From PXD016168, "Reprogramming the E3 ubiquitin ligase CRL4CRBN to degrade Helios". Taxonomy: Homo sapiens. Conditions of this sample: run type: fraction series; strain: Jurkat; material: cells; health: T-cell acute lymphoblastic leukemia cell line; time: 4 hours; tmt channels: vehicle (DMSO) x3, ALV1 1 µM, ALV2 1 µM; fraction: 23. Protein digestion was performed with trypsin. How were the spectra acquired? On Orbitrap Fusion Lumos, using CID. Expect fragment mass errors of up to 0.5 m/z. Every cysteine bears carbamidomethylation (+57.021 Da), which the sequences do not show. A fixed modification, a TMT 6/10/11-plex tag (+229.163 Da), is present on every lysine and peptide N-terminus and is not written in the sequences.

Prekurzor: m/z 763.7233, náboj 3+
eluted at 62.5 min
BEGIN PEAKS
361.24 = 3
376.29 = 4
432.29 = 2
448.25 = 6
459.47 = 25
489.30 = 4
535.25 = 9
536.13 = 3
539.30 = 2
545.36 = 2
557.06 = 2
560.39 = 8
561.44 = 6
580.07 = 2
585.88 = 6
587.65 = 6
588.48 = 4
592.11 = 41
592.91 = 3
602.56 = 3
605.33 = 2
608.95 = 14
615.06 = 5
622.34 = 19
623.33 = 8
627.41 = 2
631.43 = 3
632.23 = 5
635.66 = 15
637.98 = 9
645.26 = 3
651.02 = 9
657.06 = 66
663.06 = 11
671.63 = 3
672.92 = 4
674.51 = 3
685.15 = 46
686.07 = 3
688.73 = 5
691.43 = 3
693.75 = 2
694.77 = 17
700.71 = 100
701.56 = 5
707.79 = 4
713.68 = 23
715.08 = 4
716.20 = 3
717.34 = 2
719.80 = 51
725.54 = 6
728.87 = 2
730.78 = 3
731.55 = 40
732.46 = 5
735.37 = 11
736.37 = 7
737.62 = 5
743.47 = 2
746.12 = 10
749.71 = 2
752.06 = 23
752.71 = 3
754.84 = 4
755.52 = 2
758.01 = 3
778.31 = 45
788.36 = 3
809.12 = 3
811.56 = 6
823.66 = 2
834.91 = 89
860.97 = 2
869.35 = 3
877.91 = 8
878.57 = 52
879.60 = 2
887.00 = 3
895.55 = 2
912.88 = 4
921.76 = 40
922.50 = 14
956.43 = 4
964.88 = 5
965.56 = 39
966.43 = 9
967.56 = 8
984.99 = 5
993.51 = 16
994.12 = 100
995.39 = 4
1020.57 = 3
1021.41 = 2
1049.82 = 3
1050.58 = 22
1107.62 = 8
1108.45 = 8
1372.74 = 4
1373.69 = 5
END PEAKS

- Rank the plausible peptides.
  QQTSSRPPASVGELSSSGLGD
Probability correct: 99%

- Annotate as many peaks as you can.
  y4 = 361.24, y5 = 448.25, b6++ = 459.47, y6 = 535.25, y6 13C = 536.13, b9++ = 592.11, y7 = 622.34, y7 13C = 623.33, b10++ = 635.66, b4 = 674.51, b11++ = 685.15, b12++ = 713.68, y8 = 735.37, b13++ = 778.31, b14++ = 834.91, b16++ = 921.76, b18++ = 993.51, y11 = 1020.57, y11 13C = 1021.41, y12 = 1107.62, y15 = 1372.74, y15 13C = 1373.69

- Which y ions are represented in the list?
  y4, y5, y6, y7, y8, y11, y12 and y15.

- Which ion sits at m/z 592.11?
  The ion b9++ gives the peak at m/z 592.11; it corresponds to the first 9 residues (QQTSSRPPA), charge 2+.

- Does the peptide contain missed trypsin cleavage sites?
  No missed sites.